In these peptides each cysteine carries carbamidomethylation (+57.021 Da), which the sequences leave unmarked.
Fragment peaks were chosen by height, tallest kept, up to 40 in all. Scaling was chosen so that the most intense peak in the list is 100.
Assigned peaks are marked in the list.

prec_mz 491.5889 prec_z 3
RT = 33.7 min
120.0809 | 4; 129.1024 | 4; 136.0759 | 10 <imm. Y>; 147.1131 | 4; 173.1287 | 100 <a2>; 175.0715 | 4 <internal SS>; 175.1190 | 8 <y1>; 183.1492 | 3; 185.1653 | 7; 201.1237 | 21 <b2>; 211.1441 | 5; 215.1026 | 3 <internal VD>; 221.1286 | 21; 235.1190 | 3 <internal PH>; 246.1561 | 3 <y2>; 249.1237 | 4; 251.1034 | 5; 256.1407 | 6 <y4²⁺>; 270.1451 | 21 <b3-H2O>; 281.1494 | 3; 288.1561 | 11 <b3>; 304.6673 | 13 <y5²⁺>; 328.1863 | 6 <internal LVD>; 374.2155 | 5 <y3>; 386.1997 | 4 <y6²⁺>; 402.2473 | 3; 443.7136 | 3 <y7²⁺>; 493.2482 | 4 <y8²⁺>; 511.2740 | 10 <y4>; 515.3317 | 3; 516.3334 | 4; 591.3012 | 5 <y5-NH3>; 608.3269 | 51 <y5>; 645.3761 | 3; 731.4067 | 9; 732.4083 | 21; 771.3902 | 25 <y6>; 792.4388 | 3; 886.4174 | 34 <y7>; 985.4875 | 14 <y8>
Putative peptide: SLSSLVDYPHQAR
Confidence: near certain, 99%
Competing matches: nothing close
PTMs: none | Calculated mass: 1471.7419 Da | Mass error: +2.0 ppm | Bond coverage: 10 of 12 | Source protein: Rho GTPase-activating protein 45 (ARHGAP45, Q92619) | Residues: 949-961 | Order taken from the database: S1-L2, S4-L5

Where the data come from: The sample is from Homo sapiens. Recorded for this sample: clinical group: histologically normal; time: adult; material: monocytes; extract: basic reversed-phase peptide fractionation; method: basic reversed-phase fractionation, LTQ Orbitrap Elite; fraction: 13. Method used for fragmentation: HCD.